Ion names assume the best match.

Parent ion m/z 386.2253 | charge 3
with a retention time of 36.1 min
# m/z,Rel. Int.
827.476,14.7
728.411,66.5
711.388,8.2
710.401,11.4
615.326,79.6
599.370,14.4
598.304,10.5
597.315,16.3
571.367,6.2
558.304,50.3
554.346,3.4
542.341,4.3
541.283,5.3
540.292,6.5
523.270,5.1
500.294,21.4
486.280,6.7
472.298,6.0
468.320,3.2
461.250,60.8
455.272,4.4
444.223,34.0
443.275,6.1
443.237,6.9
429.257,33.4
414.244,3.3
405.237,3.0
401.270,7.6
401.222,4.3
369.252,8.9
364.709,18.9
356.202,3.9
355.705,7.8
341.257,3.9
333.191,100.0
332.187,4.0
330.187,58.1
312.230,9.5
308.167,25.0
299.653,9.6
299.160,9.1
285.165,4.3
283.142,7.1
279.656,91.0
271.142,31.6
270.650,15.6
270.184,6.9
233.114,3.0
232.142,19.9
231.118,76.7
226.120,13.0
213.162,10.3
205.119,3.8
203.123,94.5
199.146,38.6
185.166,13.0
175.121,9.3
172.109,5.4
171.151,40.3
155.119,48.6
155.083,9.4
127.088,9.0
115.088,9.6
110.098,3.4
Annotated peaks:
ion	m/z
y1	175.12
y2	232.14
y3	333.19
y4	461.25
y5	558.30
y5^2+	279.66
y6	615.33
y6^2+	308.17
y7	728.41
y7^2+	364.71
y8	827.48
y8^2+	414.24
b2	231.12
b3	330.19
b4	429.26
b5	542.34
y4-H2O	443.24
y4-NH3	444.22
y5-H2O	540.29
y5-NH3	541.28
y5-H2O^2+	270.65
y5-NH3^2+	271.14
y6-H2O	597.32
y6-NH3	598.30
y6-H2O^2+	299.16
y6-NH3^2+	299.65
y7-H2O	710.40
y7-NH3	711.39
y7-H2O^2+	355.71
y8-H2O^2+	405.24
a2	203.12
int(GP-CO)	127.09
int(GP)	155.08
int(VV-CO)	171.15
int(VL-CO)	185.17
int(VV)	199.15
int(VL)	213.16
int(PQ)	226.12
int(VLG)	270.18
int(GPQ)	283.14
int(VVL)	312.23
int(VVLG)	369.25
int(MVVL)	443.28
Peptide: VMVVLGPQTGR, high, 99%
Elemental formula: C50H89N15O14S; Calculated mass: 1155.6434 Da; Mass error: +9.2 ppm; Protein: G-patch domain and KOW motifs-containing protein (GPKOW, Q92917); Position in protein: 422-432; Observed mass: 1155.654 Da

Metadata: Sample species: Homo sapiens. The protease used was trypsin. Fragmentation was done with HCD.